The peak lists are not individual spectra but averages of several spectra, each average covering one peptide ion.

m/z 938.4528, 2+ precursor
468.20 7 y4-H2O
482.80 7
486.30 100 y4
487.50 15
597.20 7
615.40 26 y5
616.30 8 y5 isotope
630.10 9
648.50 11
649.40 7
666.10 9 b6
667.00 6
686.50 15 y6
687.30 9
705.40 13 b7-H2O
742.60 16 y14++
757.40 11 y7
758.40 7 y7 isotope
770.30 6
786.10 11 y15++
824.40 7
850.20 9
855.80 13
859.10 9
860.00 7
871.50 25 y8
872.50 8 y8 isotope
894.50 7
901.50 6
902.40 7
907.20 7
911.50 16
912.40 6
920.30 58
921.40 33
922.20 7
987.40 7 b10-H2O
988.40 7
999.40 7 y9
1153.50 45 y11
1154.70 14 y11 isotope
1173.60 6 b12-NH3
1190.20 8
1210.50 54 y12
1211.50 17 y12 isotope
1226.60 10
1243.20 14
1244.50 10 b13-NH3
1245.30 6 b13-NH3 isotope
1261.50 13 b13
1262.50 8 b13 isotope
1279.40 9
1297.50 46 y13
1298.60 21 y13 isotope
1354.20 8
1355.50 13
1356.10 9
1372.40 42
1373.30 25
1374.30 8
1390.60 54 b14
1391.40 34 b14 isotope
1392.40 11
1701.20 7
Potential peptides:
- GTFSWSGPGQNAAEPTLR, 0.99
Modified residues: none | Molecular formula: C82H122N24O27 | Monoisotopic mass: 1874.8911 Da | Intensity explained: 58% | Bond coverage: 11 of 17 | Species: Schizosaccharomyces pombe | Residues the ladder does not order: G1-F3, P8-G9, P15-R18

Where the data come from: Sampled organism(s): Schizosaccharomyces pombe. Method used for fragmentation: CID. Fragment masses are of low resolution, good to about 0.5 m/z.